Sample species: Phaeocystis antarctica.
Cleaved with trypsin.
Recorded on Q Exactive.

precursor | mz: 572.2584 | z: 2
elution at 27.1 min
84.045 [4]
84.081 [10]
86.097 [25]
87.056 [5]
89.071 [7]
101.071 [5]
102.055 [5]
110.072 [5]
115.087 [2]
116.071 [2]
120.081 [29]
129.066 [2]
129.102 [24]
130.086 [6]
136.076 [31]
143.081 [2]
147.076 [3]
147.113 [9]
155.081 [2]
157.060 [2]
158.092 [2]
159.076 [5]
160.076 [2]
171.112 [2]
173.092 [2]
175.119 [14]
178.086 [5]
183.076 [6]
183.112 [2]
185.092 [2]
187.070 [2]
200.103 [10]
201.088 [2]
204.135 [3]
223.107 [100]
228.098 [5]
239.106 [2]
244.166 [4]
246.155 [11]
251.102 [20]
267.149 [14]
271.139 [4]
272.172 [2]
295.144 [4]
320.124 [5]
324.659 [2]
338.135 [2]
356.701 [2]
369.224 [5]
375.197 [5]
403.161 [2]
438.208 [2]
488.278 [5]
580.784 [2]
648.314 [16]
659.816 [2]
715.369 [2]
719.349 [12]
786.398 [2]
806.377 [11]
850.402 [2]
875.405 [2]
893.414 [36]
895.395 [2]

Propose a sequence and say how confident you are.
SYSSAC(cam)LEAR, 99%

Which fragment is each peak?
84.045 immonium E-H2O
86.097 immonium L/I
102.055 immonium E
136.076 immonium Y
158.092 y(1)-NH3+
159.076 internal-SA
173.092 internal-EA-CO
175.119 y(1)+
183.076 internal-EA-H2O
201.088 internal-EA
223.107 a(2)+
246.155 y(2)+
251.102 b(2)+
320.124 b(3)-H2O+
324.659 y(5)++
338.135 b(3)+
375.197 y(3)+
403.161 internal-C(cam)LE
438.208 y(8)-H2O++
488.278 y(4)+
648.314 y(5)+
719.349 y(6)+
806.377 y(7)+
875.405 y(8)-H2O+
893.414 y(8)+

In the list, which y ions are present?
y1, y2, y3, y4, y5, y6, y7 and y8.

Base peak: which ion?
mz=223.107; ion=a(2)+; description=the first 2 residues (SY), charge 1+, minus CO

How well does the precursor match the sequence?
Referenced to the computed m/z of 572.2586, the error is -0.3 ppm.